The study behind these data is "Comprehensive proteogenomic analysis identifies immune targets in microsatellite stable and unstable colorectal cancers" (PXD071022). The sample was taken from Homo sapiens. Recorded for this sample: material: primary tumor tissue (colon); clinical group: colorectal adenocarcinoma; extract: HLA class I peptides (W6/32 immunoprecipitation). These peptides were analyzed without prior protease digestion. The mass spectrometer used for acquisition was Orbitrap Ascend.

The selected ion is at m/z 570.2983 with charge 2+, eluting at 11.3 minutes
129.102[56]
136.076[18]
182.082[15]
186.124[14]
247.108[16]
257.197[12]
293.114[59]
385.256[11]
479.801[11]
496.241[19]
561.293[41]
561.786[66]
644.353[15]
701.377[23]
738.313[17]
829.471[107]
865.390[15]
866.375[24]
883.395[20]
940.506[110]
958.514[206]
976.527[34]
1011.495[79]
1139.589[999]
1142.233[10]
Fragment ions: y1 +Y 182.082, y4 +GKE 496.241, y7 +QQM 883.395, y8 +K 1011.495, b2 +KK 257.197, b3 +Q 385.256, b5 +QM 644.353, b6 +G 701.377, b7 +K 829.471, b8 +E 958.514, y2-H2O 293.114, y6-NH3 738.313, y7-H2O 865.390, y7-NH3 866.375, b8-H2O 940.506, parent-H2O^2 561.293, parent-NH3^2 561.786, parent 1139.589, internal-GK 186.124, immonium Y 136.076
Possible identities:
* KKQQMGKEY 99%
Mods: none
Formula: C49H82N14O15S
Monoisotopic mass: 1138.5805 Da
Mass error: +1.4 ppm
Matched intensity: 94%
Cleavages seen: 7 of 8
Measured neutral mass: 1138.582 Da
Residues whose order the peaks leave open: Q4-M5